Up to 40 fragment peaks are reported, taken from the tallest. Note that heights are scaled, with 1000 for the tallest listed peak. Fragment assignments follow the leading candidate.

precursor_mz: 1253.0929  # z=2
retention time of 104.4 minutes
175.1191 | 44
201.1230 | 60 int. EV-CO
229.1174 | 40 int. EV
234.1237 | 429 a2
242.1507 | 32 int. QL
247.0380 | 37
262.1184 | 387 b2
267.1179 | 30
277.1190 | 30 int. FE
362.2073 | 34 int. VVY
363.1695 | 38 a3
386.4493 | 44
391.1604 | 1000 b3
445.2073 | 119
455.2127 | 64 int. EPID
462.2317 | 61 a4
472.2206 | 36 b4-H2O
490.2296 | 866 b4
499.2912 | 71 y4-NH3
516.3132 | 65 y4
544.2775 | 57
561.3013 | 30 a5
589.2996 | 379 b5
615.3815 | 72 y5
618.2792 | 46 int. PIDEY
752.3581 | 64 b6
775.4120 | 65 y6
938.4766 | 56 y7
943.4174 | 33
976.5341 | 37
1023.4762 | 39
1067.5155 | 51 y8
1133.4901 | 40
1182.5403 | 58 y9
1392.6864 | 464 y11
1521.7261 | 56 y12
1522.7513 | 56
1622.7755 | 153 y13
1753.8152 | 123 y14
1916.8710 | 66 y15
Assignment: (+57.02)-GFEVVYMTEPIDEYC(+57.02)VQQLK
Match confidence: 75%
Lower-ranked matches: none
Measured neutral mass: 2504.171 Da

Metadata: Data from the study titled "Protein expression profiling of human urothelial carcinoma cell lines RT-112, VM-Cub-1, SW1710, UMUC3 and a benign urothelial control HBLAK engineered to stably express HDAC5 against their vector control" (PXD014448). The analysed material came from Homo sapiens. Conditions of this sample: strain: UM-UC-3; material: cultured cells; genotype: empty vector control; health: urothelial carcinoma; medium: DMEM GlutaMAX with 10% fetal calf serum. Proteolytic enzyme: trypsin. The instrument in this experiment was Q Exactive; ions were fragmented by HCD.